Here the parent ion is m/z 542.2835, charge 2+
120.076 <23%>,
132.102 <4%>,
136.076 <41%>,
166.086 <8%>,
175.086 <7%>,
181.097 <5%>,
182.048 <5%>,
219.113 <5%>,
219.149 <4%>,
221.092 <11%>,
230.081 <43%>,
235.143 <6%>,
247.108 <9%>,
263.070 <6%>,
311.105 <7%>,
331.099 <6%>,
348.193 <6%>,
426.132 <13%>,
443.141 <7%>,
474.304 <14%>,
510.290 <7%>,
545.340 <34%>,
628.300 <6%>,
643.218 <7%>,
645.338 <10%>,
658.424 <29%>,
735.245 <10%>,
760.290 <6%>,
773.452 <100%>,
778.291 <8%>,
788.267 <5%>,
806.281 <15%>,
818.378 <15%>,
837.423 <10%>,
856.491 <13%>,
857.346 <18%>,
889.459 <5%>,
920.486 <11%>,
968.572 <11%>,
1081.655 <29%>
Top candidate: YM[+15.9949]DLASRLV - 0.99
Modified residues: oxidation on M2; Molecular formula: C47H78N12O15S; Theoretical neutral mass: 1082.5430 Da; Intensity explained: 48%; Bonds covered: 5 of 8; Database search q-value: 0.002; From protein: Leucyl-cystinyl aminopeptidase (LNPEP, Q9UIQ6); Taxon: Homo sapiens; Neutral mass: 1082.552 Da
Explained peaks: immonium Y = 136.08 | b2-CH4SO = 247.11 | int M[+15.9949]D = 263.07 | b2 = 311.11 | b3 = 426.13 | y4 = 474.30 | y5 = 545.34 | y6 = 658.42 | y7 = 773.45 | y8-CH4SO = 856.49 | y8 = 920.49

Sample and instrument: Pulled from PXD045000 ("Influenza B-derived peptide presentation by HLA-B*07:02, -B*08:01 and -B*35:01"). The sample is from Homo sapiens. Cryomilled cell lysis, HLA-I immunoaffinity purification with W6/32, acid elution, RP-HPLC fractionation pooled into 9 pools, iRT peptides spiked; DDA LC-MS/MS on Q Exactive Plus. Recorded for this sample: strain: C1R.B*35:01; material: B-lymphoblastoid cells; genotype: transfected with HLA-B*35:01; treatment: uninfected; extract: HLA class I peptides immunopurified with W6/32 antibody; fraction: pool 6. The experiment did not involve protease digestion of the sample.